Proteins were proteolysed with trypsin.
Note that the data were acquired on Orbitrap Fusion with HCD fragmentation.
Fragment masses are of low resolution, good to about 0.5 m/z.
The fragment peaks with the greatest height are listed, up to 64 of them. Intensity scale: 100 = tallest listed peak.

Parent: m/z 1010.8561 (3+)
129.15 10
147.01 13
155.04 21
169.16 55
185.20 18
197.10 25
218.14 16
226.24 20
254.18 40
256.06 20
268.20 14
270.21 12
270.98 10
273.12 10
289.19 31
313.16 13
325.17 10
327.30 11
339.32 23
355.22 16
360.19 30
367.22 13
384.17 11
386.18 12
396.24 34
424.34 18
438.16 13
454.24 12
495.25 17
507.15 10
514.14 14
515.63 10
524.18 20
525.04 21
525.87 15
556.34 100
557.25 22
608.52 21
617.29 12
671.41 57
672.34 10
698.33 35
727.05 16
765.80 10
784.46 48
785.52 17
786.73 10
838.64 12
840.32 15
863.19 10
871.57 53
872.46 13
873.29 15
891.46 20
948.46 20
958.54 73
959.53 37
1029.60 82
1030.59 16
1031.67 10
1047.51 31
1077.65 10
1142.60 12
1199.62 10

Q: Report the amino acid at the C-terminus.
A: Lysine, symbol K.

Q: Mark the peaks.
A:
y1 147.01
y2 218.14
y3 289.19
y4 360.19
y6 556.34
y7 671.41
y8 784.46
y9 871.57
y10 958.54
y11 1029.60
y12 1142.60
y13 1199.62
y15++ 698.33
y16++ 727.05
b2 185.20
b3 256.06
b4 384.17
b9 891.46
b10 948.46
b11 1047.51
y1-H2O 129.15
b4-NH3 367.22
y6 isotope 557.25
y7 isotope 672.34
y8 isotope 785.52
y9 isotope 872.46
y10 isotope 959.53
y11 isotope 1030.59

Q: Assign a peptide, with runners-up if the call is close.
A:
1) IAAQGTDYAGVADMLTGPVGIASSIDPVAAAK (secure)